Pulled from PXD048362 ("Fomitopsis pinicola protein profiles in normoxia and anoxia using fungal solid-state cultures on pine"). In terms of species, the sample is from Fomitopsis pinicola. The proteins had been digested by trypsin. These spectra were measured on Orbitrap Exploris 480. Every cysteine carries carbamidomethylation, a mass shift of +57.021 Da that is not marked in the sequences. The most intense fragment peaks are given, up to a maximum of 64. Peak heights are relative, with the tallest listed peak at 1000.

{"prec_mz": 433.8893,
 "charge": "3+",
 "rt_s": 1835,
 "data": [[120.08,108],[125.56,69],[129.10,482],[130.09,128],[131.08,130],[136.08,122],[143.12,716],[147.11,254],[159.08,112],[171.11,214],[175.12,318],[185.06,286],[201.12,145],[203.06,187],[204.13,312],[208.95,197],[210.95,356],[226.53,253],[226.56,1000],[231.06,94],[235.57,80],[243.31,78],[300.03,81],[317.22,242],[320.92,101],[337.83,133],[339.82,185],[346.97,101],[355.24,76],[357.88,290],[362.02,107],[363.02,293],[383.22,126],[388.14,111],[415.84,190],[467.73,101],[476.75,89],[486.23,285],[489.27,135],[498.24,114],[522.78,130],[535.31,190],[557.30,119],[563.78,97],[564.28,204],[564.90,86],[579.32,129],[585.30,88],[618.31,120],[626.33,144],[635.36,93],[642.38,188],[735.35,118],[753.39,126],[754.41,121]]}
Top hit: DDVRVPEGDLGK
Posterior probability: 95%
Chemical formula: C54H90N16O21
Calculated mass: 1298.6466 Da
Mass error: -0.4 ppm
Backbone bonds with an ion: 8 of 11
Neutral mass: 1298.646 Da
Order not shown by the fragments: V3-R4, G8-D9
Ion assignments:
y1 147.11
y2 204.13
y3 317.22
y5 489.27
y6 618.31
y10^2+ 535.31
b2 231.06
b4 486.23
b5 585.30
y1-H2O 129.10
y1-NH3 130.09
a2 203.06
a5 557.30